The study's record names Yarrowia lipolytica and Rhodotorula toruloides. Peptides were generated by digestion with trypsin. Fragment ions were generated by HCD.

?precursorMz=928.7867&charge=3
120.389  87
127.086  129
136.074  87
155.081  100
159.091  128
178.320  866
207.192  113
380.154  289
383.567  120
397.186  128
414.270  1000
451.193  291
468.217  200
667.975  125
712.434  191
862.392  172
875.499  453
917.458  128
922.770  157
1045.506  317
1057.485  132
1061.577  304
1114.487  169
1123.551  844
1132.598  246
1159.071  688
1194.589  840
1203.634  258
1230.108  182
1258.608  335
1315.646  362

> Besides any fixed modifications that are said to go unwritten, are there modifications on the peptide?
Modifications to report: none.

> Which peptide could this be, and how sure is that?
{"GPNGAAAGVGAQHSQDYAAWYGQIPGLK": 0.99}

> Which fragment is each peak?
| m/z | ion |
|---|---|
| 414.270 | y4 |
| 1123.551 | y21(2+) |
| 1194.589 | y23(2+) |
| 1159.071 | y22(2+) |
| 875.499 | y8 |
| 1315.646 | y26(2+) |
| 1258.608 | y25(2+) |
| 1045.506 | y19(2+) |
| 1061.577 | y9 |
| 451.193 | b6-17 |
| 380.154 | b5-17 |
| 468.217 | b6 |
| 712.434 | y7 |
| 1230.108 | y24(2+) |
| 862.392 | b19(2+) |
| 127.086 | a2 |
| 397.186 | b5 |
| 159.091 | immonium W |
| 155.081 | b2 |
| 136.074 | immonium Y |

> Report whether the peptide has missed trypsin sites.
No.

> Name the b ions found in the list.
b2, b5, b6 and b19.